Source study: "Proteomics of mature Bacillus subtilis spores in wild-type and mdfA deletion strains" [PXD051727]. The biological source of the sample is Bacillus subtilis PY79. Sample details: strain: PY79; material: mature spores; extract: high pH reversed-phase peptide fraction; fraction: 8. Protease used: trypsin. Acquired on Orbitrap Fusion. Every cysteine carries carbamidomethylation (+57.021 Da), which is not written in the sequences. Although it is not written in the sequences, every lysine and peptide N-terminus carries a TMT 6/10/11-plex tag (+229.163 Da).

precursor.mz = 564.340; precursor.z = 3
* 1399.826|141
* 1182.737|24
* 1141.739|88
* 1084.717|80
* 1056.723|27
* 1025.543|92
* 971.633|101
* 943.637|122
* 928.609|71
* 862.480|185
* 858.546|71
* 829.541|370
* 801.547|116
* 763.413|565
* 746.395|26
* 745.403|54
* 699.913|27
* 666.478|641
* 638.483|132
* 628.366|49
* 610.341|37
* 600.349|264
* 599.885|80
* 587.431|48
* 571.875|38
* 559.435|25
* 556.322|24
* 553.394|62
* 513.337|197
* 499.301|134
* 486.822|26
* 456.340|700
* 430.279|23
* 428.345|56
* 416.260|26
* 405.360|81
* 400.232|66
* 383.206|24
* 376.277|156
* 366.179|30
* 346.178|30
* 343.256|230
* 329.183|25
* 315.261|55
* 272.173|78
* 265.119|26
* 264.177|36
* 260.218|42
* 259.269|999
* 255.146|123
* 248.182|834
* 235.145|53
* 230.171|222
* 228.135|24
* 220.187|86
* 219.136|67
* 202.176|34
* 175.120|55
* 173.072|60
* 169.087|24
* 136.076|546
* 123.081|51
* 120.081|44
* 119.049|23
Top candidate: LIPLYVYTVQPR
Confidence: 99%
PTMs: only the fixed ones; Formula: C79[13C]4H132N17[15N]O19; Intensity explained: 56%; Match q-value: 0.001; Species: Bacillus subtilis; Measured neutral mass: 1689.998 Da; Specificity: one end was not made by the enzyme; Order not shown by the fragments: none
Ion assignments:
* 1399.826|141 ?
* 1182.737|24 ?
* 1141.739|88 ?
* 1084.717|80 ?
* 1056.723|27 ?
* 1025.543|92 y8
* 971.633|101 ?
* 943.637|122 ?
* 928.609|71 b6
* 862.480|185 y7
* 858.546|71 ?
* 829.541|370 b5
* 801.547|116 a5
* 763.413|565 y6
* 746.395|26 ?
* 745.403|54 y6-18
* 699.913|27 ?
* 666.478|641 b4
* 638.483|132 a4
* 628.366|49 ?
* 610.341|37 ?
* 600.349|264 y5
* 599.885|80 ?
* 587.431|48 ?
* 571.875|38 ?
* 559.435|25 ?
* 556.322|24 ?
* 553.394|62 b3
* 513.337|197 ?
* 499.301|134 y4
* 486.822|26 ?
* 456.340|700 b2
* 430.279|23 ?
* 428.345|56 a2
* 416.260|26 ?
* 405.360|81 ?
* 400.232|66 y3
* 383.206|24 y3-17
* 376.277|156 ?
* 366.179|30 ?
* 346.178|30 ?
* 343.256|230 b1
* 329.183|25 internal TVQ
* 315.261|55 a1
* 272.173|78 y2
* 265.119|26 internal YT
* 264.177|36 ?
* 260.218|42 ?
* 259.269|999 ?
* 255.146|123 y2-17
* 248.182|834 ?
* 235.145|53 ?
* 230.171|222 cleaved tag
* 228.135|24 internal VQ
* 220.187|86 ?
* 219.136|67 ?
* 202.176|34 ?
* 175.120|55 y1
* 173.072|60 ?
* 169.087|24 ?
* 136.076|546 immonium Y
* 123.081|51 ?
* 120.081|44 ?
* 119.049|23 ?